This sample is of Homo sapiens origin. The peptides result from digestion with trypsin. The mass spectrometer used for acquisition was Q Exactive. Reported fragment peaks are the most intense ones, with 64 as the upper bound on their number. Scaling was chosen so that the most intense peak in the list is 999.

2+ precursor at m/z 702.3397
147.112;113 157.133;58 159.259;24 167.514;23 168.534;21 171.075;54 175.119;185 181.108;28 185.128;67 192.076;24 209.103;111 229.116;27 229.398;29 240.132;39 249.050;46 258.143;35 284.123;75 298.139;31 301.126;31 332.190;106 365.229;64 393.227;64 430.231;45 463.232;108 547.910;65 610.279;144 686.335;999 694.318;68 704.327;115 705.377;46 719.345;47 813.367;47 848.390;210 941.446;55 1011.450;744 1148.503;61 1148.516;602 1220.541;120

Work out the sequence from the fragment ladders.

The 2+ precursor at m/z 702.3397 corresponds to a neutral mass of 1402.665 Da.

Reading from the C-terminal end, the y series starts at water plus a proton (19.018):
y1 147.112: +128.094 = K
y3 332.190: +185.078 = a gap consistent with A + N, or G + Q
y4 463.232: +131.042 = M
y6 719.345: +256.113 = tentatively Q + Q
y7 848.390: +129.045 = E
y8 1011.450: +163.060 = Y
y9 1148.516: +137.066 = H
Subtracting the last y ion from MH+: 255.16 = a gap consistent with R + V

b ladder (N-terminus first), start = proton (1.007):
b2 185.128: +184.121 = a gap consistent with A + L/I
b4 393.227: +208.099 = a gap consistent with A + H
b? 941.446: +548.219 = residues not identified by this step

Across the two ladders, b 185.128 to the complement of y 1148.516: 71.04 = A

Reading, N- to C-terminus: {184.121}AHYE{256.113}M{185.078}K (unresolved stretches are given as masses).

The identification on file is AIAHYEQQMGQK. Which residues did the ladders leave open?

184.121 = AI (calculated 184.121)
256.113 = QQ (calculated 256.117)
185.078 = GQ (calculated 185.080)
The whole peptide comes to 1402.666 Da, against 1402.665 measured.

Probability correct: 99%
Annotated peaks:
147.112: y1
157.133: a2
181.108: internal-AH-CO
185.128: b2
209.103: internal-AH
258.143: y2-NH3
332.190: y3
365.229: a4
393.227: b4
463.232: y4
610.279: y10++
719.345: y6
848.390: y7
941.446: b8
1011.450: y8
1148.516: y9